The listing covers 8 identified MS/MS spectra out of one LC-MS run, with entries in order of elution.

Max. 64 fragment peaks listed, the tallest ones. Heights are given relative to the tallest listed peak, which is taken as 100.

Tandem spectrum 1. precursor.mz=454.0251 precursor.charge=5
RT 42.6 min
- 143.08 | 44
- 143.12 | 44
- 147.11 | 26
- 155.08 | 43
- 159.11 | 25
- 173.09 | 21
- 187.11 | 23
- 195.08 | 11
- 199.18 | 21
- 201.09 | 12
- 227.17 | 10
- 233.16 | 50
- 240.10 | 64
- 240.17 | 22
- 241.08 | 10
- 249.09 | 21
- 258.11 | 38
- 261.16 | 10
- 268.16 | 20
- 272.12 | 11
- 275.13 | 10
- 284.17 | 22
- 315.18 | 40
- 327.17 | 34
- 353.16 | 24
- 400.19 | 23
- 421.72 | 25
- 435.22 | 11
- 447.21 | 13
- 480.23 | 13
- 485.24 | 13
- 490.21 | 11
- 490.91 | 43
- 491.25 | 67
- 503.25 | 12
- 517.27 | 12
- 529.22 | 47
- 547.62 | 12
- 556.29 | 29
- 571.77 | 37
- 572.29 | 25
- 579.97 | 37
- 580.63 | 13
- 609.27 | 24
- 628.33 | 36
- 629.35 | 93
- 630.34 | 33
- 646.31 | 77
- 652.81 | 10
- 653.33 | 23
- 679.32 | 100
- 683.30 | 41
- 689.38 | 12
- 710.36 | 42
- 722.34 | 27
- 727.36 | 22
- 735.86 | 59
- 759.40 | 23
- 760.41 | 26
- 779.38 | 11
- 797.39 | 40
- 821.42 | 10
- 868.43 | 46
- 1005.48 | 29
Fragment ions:
y1: 147.11
y2: 284.17
y5: 556.29
y6: 653.33
y6²⁺: 327.17
y7: 710.36
y8: 797.39
y9: 868.43
y10: 1005.48
y10²⁺: 503.25
y11²⁺: 571.77
y13²⁺: 679.32
y14²⁺: 735.86
y14³⁺: 490.91
y16³⁺: 547.62
y17³⁺: 579.97
b2: 143.08
b3: 272.12
b4: 400.19
b5: 529.22
b7: 683.30
y8-H2O: 779.38
y14-NH3²⁺: 727.36
internal PG: 155.08
internal AE-CO: 173.09
internal IL-CO: 199.18
internal AE: 201.09
internal IL: 227.17
internal EQ-H2O: 240.10
internal EQ: 258.11
internal PGI: 268.16
internal HH: 275.13
internal SQH: 353.16
y14³⁺+i: 491.25
Possible sequences:
1. AAEQEPGILSQHHASGPGNTHK (0.99)
Cleavages seen: 17 of 21; Order not shown by the fragments: S10-Q11, G18-T20

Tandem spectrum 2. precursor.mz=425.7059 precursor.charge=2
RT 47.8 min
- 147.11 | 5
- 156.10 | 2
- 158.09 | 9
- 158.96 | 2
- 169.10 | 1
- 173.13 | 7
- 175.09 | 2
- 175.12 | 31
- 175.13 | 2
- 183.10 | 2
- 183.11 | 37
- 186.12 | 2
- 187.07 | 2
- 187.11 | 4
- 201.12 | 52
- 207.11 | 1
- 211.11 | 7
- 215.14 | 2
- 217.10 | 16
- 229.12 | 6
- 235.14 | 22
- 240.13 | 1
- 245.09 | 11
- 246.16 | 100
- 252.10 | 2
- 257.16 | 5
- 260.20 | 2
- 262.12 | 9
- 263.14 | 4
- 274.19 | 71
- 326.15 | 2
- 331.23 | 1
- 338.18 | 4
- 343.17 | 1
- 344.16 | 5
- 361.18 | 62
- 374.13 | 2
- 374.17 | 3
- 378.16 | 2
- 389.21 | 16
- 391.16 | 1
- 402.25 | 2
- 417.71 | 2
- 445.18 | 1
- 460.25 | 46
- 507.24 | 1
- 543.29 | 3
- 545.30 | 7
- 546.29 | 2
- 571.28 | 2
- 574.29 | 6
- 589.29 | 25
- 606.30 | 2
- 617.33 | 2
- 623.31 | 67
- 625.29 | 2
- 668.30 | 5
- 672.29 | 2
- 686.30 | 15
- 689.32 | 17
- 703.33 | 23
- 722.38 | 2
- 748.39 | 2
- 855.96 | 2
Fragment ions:
y1: 175.12
y2: 274.19
y3: 389.21
y4: 460.25
y5: 589.29
y6: 703.33
b2: 262.12
b3: 391.16
y1-NH3: 158.09
y2-NH3: 257.16
y5-H2O: 571.28
y6-NH3: 686.30
b2-NH3: 245.09
b3-NH3: 374.13
Possible sequences:
1. FNEADVR (0.99)
Cleavages seen: 6 of 6; Order not shown by the fragments: none

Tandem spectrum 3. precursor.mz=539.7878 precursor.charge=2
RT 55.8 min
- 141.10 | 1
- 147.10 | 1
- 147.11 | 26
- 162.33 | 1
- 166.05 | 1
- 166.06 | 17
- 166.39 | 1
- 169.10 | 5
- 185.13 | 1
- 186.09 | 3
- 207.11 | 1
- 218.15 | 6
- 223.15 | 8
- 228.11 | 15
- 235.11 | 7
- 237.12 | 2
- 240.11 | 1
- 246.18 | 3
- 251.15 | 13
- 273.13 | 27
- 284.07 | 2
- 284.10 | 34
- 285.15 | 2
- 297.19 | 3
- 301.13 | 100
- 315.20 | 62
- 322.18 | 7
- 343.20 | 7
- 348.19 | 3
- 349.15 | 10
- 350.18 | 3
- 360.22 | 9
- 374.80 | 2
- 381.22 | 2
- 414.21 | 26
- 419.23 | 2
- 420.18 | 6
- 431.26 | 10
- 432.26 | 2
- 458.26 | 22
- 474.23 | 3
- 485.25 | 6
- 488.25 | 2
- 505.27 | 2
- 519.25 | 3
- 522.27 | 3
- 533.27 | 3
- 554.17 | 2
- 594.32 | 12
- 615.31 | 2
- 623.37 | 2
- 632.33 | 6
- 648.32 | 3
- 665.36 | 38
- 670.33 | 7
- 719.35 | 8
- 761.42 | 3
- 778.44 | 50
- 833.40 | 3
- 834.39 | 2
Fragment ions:
y1: 147.11
y2: 246.18
y3: 360.22
y4: 431.26
y5: 594.32
y6: 665.36
y7: 778.44
y8²⁺: 458.26
b2: 301.13
b3: 414.21
b4: 485.25
b6: 719.35
b7: 833.40
y3-NH3: 343.20
y7-NH3: 761.42
y7-NH3²⁺: 381.22
a2: 273.13
internal LA: 185.13
internal AN: 186.09
internal AY-CO: 207.11
internal HL-CO: 223.15
internal AY: 235.11
internal HL: 251.15
internal ANV: 285.15
internal LAY: 348.19
internal YAN: 349.15
internal LAYA: 419.23
internal AYAN: 420.18
Possible sequences:
1. YHLAYANVK (0.99)
Cleavages seen: 8 of 8; Order not shown by the fragments: none

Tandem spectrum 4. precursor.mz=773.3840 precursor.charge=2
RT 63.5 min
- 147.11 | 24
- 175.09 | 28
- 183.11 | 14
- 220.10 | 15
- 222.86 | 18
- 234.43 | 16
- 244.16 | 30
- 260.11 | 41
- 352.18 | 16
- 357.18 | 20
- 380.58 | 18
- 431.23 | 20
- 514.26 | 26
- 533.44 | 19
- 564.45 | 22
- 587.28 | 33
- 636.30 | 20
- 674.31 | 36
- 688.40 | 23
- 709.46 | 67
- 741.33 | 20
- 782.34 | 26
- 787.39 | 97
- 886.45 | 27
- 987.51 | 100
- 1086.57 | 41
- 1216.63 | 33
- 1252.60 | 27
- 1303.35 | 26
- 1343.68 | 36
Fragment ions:
y1: 147.11
y5: 587.28
y6: 674.31
y7: 787.39
y8: 886.45
y9: 987.51
y10: 1086.57
y13: 1343.68
b3: 260.11
a2: 175.09
internal GAEV: 357.18
Possible sequences:
1. AMGAEVTVLSHSESK (0.99)
Cleavages seen: 9 of 14; Order not shown by the fragments: A1-M2, A4-E5, H11-S14

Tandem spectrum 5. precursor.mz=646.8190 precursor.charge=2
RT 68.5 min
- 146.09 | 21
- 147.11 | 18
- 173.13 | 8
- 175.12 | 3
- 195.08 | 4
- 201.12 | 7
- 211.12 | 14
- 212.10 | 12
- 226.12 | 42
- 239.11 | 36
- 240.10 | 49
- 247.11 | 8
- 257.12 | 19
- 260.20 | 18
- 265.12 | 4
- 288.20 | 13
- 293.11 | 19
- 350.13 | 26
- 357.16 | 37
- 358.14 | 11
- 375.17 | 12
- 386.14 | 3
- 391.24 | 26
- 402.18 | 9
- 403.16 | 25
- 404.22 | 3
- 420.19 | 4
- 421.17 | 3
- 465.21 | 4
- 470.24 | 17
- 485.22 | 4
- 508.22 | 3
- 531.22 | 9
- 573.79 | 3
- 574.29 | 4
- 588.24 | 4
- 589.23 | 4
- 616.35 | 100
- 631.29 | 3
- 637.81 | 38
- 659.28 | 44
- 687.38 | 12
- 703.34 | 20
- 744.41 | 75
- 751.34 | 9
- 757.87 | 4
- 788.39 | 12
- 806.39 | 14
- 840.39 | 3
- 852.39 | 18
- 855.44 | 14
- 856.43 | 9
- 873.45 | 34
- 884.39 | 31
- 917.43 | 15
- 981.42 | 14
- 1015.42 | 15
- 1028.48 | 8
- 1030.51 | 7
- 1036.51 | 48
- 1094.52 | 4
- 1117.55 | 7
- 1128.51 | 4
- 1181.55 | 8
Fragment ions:
y1: 147.11
y2: 260.20
y3: 391.24
y5: 616.35
y6: 687.38
y7: 744.41
y8: 873.45
y9: 1036.51
b2: 257.12
b3: 420.19
y8-H2O: 855.44
y8-NH3: 856.43
y10-H2O²⁺: 573.79
b2-H2O: 239.11
b2-NH3: 240.10
b3-H2O: 402.18
b3-NH3: 403.16
b4-H2O: 531.22
b5-H2O: 588.24
b5-NH3: 589.23
b6-H2O: 659.28
b8-H2O: 884.39
b9-H2O: 1015.42
b10-H2O: 1128.51
precursor-H2O²⁺: 637.81
internal PQ: 226.12
internal YE-CO: 265.12
internal YE: 293.11
internal YEG: 350.13
internal PQM: 357.16
internal QYE: 421.17
internal PQML: 470.24
y10-H2O²⁺+i: 574.29
Possible sequences:
1. QQYEGAPQMLK (0.99)
Cleavages seen: 8 of 10; Order not shown by the fragments: P7-Q8
Likely interfering peptide: QGAAPPEFISTHPSDQTR (3+), giving y1 175.12, y3 404.22, y6 703.34, y7 840.39, y9 1028.48

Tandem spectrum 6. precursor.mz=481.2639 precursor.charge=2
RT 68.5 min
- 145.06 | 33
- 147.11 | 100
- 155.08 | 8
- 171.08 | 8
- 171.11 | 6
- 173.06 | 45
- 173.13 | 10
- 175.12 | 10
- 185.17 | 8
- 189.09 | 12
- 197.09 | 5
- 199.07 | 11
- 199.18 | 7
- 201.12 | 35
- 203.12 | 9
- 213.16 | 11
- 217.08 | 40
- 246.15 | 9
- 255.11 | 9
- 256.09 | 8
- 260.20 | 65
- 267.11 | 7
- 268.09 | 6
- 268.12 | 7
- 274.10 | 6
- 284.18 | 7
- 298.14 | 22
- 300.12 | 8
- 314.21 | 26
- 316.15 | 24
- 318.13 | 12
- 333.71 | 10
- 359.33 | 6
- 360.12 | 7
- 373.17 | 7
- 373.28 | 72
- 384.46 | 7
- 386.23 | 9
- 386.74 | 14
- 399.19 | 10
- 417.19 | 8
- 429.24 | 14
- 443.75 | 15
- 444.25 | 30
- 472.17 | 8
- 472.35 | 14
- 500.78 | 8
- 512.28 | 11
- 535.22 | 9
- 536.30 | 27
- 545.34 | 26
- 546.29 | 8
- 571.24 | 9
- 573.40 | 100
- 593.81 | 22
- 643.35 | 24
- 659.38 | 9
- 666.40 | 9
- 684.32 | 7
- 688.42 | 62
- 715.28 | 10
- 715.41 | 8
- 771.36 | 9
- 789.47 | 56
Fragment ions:
y1: 147.11
y2: 260.20
y3: 373.28
y4: 472.35
y5: 573.40
y6: 688.42
y7: 789.47
b2: 173.06
b3: 274.10
y7-H2O²⁺: 386.23
y8-H2O²⁺: 443.75
b3-H2O: 256.09
b5-H2O: 472.17
b6-H2O: 571.24
b7-H2O: 684.32
a2: 145.06
internal TV-CO: 173.13
internal VL-CO: 185.17
internal DT-CO: 189.09
internal DT-H2O: 199.07
internal TV: 201.12
internal VL: 213.16
internal DT: 217.08
internal DTV-H2O: 298.14
internal TDT-H2O: 300.12
internal TVL: 314.21
internal DTV: 316.15
internal TDT: 318.13
internal DTVL: 429.24
Possible sequences:
1. GDTDTVLLK (0.99)
Cleavages seen: 7 of 8; Order not shown by the fragments: G1-D2

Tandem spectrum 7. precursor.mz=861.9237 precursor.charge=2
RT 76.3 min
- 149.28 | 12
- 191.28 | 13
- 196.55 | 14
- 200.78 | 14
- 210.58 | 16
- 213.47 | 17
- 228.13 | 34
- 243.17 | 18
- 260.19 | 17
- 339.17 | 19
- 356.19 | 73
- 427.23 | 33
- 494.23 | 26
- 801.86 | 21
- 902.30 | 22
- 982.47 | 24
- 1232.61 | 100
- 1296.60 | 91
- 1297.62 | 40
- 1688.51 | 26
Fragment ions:
y4: 494.23
y12: 1296.60
b2: 228.13
b3: 356.19
b4: 427.23
b3-NH3: 339.17
Possible sequences:
1. LNQAPAGYATIEAM[+15.9949]EK (0.90)
Cleavages seen: 4 of 15; Order not shown by the fragments: L1-N2, P5-E12, A13-K16

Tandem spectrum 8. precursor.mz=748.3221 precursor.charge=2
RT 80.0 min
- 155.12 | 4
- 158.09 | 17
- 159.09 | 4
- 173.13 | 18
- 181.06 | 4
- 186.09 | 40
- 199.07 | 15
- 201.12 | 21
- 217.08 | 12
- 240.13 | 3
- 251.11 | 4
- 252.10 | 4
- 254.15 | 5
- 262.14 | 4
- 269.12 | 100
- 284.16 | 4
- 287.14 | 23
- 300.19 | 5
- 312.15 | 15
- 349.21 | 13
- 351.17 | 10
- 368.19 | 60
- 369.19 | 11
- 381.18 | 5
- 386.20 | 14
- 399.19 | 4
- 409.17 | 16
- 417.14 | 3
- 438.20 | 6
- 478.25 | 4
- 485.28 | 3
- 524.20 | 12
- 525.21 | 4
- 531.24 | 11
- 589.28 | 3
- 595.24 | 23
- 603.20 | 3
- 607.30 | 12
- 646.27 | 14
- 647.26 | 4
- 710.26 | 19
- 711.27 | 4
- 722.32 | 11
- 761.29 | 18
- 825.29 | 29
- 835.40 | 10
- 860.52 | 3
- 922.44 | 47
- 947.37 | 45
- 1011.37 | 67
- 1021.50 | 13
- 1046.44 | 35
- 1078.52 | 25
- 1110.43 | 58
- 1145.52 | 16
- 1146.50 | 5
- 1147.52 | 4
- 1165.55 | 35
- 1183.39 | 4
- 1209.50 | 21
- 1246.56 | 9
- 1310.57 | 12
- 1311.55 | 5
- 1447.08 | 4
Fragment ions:
y2: 262.14
y3: 409.17
y4: 524.20
y5: 595.24
y6: 710.26
y7: 825.29
y8: 1011.37
y9: 1110.43
y10: 1209.50
y11: 1310.57
b2: 186.09
b3: 287.14
b4: 386.20
b5: 485.28
y5-CH4SO: 531.24
y6-CH4SO: 646.27
y8-CH4SO: 947.37
y9-CH4SO: 1046.44
y11-CH4SO: 1246.56
y11-NH3²⁺: 647.26
b3-H2O: 269.12
b4-H2O: 368.19
a2: 158.09
internal TV-CO: 173.13
internal TV: 201.12
internal TVV: 300.19
immonium W: 159.09
Possible sequences:
1. NATVVWDDADM[+15.9949]DK (0.99)
Cleavages seen: 10 of 12; Order not shown by the fragments: N1-A2, D12-K13
Likely interfering peptide: ESISGVSLDEETTK (2+), giving b2 217.08, y3 349.21, y4 478.25, y6 722.32, y7 835.40, y8 922.44, y9 1021.50, y10 1078.52, y11 1165.55

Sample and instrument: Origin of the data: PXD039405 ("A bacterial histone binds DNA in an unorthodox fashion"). Recorded for this sample: organism: Bdellovibrio bacteriovorus; material: cells; extract: whole cell extract; method: Q Exactive, HCD, 120 min gradient. Peptides were produced with trypsin as the protease. The spectra were recorded with HCD fragmentation.